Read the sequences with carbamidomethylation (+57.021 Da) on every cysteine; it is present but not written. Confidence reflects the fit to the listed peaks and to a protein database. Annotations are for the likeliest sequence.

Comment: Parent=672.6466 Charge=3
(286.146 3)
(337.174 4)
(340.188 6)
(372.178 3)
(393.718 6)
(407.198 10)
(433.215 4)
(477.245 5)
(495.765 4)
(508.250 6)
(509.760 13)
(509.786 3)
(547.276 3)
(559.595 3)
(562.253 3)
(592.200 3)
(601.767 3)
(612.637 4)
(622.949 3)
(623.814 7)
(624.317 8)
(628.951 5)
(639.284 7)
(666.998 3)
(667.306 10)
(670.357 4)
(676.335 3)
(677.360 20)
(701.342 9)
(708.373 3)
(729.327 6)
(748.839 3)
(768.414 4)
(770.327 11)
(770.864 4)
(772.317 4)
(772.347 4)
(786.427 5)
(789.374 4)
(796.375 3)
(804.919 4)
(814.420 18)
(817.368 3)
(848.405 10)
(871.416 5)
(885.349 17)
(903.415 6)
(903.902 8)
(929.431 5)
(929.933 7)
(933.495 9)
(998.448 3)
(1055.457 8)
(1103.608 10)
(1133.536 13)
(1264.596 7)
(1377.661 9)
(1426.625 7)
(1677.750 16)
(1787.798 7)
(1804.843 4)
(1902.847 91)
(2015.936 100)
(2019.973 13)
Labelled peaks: {"b_3": 340.188, "y_3": 407.198, "b_4": 477.245, "y_4": 508.250, "b_9^2": 509.760, "y_14^3": 559.595, "y_10^2": 601.767, "b_11^2": 623.814, "b_11^2 13C": 624.317, "y_5": 639.284, "b_6": 677.360, "y_6": 770.327, "a_7": 786.427, "b_14-18^2": 796.375, "b_7": 814.420, "y_7": 885.349, "y_15^2": 903.415, "y_8": 998.448, "y_9": 1055.457, "b_12": 1377.661, "y_12": 1426.625, "y_15-18": 1787.798, "y_16": 1902.847, "p": 2015.936}
Call: LPEHLSHFGIDMMTMEK
Confidence: very strong, 99%
PTMs: none | Formula: C88H138N22O26S3 | Mass error: -6.7 ppm | Explained intensity: 63% | Cleavages seen: 14 of 16 | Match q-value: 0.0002

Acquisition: The study characterises the host–parasite interface between Ligula intestinalis plerocercoids and their fish host, the common bream. Proteomes of tegumental washes from the parasite surface and of body cavity washes from infected and uninfected bream were compared, with each sample run in duplicate. Experimental condition: extract: PBS wash with protease inhibitors. The proteins underwent trypsin digestion. Analysis was carried out on timsTOF Pro.